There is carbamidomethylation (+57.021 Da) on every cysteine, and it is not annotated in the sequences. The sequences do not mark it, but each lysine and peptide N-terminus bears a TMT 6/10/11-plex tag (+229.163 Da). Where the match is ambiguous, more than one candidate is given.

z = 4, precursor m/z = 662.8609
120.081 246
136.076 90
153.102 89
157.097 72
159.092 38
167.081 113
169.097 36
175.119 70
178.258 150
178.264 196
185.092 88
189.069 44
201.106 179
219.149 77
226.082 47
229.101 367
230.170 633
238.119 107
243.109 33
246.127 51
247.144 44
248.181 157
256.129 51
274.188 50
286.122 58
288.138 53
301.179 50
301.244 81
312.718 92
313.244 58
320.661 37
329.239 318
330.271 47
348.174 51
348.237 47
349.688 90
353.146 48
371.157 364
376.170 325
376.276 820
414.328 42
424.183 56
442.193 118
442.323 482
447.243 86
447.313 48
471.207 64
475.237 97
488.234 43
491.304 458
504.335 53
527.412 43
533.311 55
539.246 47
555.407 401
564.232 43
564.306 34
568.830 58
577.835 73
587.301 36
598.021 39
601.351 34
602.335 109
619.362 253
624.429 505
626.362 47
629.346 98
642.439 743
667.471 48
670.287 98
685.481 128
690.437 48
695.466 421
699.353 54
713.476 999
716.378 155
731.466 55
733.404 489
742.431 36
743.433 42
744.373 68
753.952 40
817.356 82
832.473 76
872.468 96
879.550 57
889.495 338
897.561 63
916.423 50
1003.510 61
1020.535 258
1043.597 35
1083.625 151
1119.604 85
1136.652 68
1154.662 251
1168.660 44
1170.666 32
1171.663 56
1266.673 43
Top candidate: VIISAPSADAPMFVMGVNQDK, 0.99
Chemical formula: C112[13C]8H196N26[15N]2O34S2; Calculated mass: 2647.4119 Da; Precursor error: +1.0 ppm; Matched intensity: 78%; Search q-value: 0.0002
Ions assigned:
713.476	b5
376.276	y1
642.439	b4
230.170	intact tag
624.429	b4-H2O
733.404	y4
442.323	b2
491.304	y2
695.466	b5-H2O
555.407	b3
229.101	int. PM
371.157	int. PSAD
889.495	y6
376.170	int. PMF
329.239	b1
1020.535	y7
619.362	y3
1154.662	b10
120.081	imm(F)
201.106	int. PM-CO
716.378	y4-NH3
1083.625	b9
685.481	a5
442.193	int. PSADA
167.081	int. PS-H2O
602.335	y3-NH3
238.119	int. SAP-H2O
475.237	int. PMFV
872.468	y6-NH3
185.092	int. PS
1119.604	y8
301.244	a1
219.149	int. FV-CO
832.473	y5
157.097	int. GV
1136.652	b10-H2O
897.561	b7
1003.510	y7-NH3
879.550	b7-H2O
288.138	int. VMG
256.129	int. SAP
301.179	y3-H2O++
539.246	int. PSADAP
189.069	int. MG
247.144	int. FV
527.412	a3
1266.673	y9
414.328	a2
169.097	int. AP
601.351	y3-H2O
243.109	int. NQ

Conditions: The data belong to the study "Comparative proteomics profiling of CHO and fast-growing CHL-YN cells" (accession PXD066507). The sample originates from Cricetulus griseus. Sample conditions: tmt channels: CHO-K1-IgG cells, CHL-YN-IgG cells, lung tissue (triplicates); fraction: 12. Digestion was done with trypsin. Instrument and fragmentation method: Orbitrap Fusion Lumos, HCD.